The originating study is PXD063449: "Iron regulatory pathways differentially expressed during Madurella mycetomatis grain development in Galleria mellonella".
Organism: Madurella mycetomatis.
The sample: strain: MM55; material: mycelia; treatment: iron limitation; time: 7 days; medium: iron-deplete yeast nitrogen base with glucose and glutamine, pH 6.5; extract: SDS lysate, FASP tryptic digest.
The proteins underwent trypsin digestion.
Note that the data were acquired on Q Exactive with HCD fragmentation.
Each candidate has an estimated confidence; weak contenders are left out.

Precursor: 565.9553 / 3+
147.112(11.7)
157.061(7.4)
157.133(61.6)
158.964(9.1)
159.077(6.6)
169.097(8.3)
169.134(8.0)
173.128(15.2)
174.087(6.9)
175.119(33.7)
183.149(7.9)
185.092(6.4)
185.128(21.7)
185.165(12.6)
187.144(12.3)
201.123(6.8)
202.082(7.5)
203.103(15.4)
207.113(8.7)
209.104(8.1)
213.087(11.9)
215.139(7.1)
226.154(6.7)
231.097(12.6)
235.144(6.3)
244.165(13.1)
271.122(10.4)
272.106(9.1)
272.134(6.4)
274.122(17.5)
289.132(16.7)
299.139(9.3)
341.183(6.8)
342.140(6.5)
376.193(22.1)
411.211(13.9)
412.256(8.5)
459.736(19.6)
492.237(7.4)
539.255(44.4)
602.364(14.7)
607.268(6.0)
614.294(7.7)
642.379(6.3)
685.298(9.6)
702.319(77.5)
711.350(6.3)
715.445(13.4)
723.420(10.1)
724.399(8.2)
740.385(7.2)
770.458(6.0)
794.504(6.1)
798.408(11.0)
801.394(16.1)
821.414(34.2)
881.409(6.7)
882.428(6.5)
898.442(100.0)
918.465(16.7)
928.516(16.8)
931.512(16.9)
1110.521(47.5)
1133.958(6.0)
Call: AILC(+57.02)KPDPVYYSNR [99%]
Modified residues: carbamidomethylation on C4
Monoisotopic mass: 1694.8450 Da
Precursor mass error: -0.6 ppm
Explained intensity: 53%
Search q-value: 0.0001
Observed mass: 1694.844 Da
Stretches of unproven order: A1-I2, L3-K5, P6-D7, S12-N13
Matched peaks: 157.13: a2, 174.09: int(SN-CO), 175.12: y1, 185.09: int(PD-CO), 185.13: b2, 202.08: int(SN), 213.09: int(PD), 226.15: int(KP), 272.13: y2-NH3, 274.12: int(LC(+57.02)), 289.13: int(C(+57.02)K), 341.18: int(KPD), 376.19: y3, 539.26: y4, 685.30: y5-NH3, 702.32: y5, 801.39: y6, 881.41: y7-NH3, 898.44: y7, 1110.52: y9